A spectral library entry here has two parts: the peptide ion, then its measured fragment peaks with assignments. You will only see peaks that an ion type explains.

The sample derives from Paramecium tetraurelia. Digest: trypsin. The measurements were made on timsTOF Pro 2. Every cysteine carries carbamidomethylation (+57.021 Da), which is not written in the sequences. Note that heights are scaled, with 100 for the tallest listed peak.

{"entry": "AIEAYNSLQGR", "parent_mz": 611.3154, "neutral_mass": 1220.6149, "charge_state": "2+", "peak_mz": [86.097, 101.071, 136.076, 157.134, 175.119, 183.113, 185.128, 201.124, 674.364, 837.424, 908.453, 1037.491], "height": [100, 8, 14, 57, 8, 9, 12, 9, 11, 24, 20, 47], "ion": ["immonium L/I", "immonium Q", "immonium Y", "a2", "y1", "int SL-H2O", "b2", "int SL", "y6", "y7", "y8", "y9"]}
Certainty: 0.99

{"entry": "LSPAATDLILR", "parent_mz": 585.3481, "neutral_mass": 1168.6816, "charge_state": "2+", "peak_mz": [86.097, 141.102, 169.096, 173.129, 175.119, 201.123, 240.132, 514.368, 730.434, 801.478, 872.512, 969.563], "height": [47, 23, 33, 9, 7, 26, 8, 9, 14, 83, 72, 100], "ion": ["immonium L/I", "int PA-CO", "int PA", "a2", "y1", "b2", "int PAA", "y4", "y6", "y7", "y8", "y9"]}
Certainty: 0.99

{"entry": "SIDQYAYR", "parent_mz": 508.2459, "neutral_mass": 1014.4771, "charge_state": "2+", "peak_mz": [84.045, 86.097, 88.040, 101.071, 136.076, 173.129, 175.119, 201.124, 244.093, 338.181, 409.219, 572.281, 683.317, 700.336, 815.368], "height": [7, 53, 2, 8, 15, 100, 8, 15, 4, 4, 11, 23, 2, 18, 85], "ion": ["immonium Q-NH3", "immonium L/I", "immonium D", "immonium Q", "immonium Y", "a2", "y1", "b2", "int DQ", "y2", "y3", "y4", "y5-NH3", "y5", "y6"]}
Certainty: 0.99

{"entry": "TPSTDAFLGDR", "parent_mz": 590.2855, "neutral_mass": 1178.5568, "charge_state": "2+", "peak_mz": [157.096, 171.111, 175.119, 185.092, 189.087, 199.107, 286.141, 347.167, 460.252, 502.214, 581.276, 607.321, 678.360, 793.387, 894.423, 981.459, 1078.511], "height": [2, 22, 17, 6, 3, 19, 4, 15, 6, 3, 5, 14, 26, 31, 36, 100, 17], "ion": ["int PS-CO", "a2", "y1", "int PS", "int ST", "b2", "b3", "y3", "y4", "b5", "parent-H2O++", "y5", "y6", "y7", "y8", "y9", "y10"]}
Certainty: 0.99

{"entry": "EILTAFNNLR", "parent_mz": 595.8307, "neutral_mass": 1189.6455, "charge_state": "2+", "peak_mz": [86.097, 120.081, 175.118, 215.139, 243.133, 516.283, 663.353, 734.399, 835.439, 948.523], "height": [49, 9, 7, 87, 42, 11, 64, 75, 100, 26], "ion": ["immonium L/I", "immonium F", "y1", "a2", "b2", "y4", "y5", "y6", "y7", "y8"]}
Certainty: 0.99